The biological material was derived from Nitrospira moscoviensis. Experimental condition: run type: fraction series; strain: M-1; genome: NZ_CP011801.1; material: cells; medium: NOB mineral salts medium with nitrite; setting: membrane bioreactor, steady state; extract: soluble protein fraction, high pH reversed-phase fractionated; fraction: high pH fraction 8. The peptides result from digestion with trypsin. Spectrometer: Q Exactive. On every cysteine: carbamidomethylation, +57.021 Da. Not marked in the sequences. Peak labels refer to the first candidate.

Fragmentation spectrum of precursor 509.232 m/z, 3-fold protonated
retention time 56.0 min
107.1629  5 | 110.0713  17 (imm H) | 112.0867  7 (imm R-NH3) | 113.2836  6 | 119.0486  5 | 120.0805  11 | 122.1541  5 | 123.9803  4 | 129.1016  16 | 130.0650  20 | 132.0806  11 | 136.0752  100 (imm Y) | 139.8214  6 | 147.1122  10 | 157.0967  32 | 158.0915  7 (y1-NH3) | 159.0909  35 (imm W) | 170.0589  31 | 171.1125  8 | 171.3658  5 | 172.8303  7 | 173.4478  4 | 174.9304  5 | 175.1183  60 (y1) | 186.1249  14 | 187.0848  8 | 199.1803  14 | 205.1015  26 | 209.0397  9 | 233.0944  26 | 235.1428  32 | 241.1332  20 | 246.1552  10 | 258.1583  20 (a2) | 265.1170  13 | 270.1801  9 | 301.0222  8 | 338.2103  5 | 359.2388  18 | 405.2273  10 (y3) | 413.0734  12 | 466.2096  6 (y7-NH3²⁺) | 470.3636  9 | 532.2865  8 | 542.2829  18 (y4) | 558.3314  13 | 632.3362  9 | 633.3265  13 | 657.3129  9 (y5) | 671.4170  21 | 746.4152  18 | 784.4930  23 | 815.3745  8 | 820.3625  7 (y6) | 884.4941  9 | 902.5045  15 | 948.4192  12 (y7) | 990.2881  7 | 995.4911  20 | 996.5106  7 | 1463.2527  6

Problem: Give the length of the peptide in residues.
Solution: 11 residues long.

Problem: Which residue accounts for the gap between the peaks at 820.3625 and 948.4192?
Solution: Difference 128.0567, in line with glutamine (Q) (residue mass 128.0586).

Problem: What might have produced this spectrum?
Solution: WVYEQYDHMVR
Reliability: very high, 99%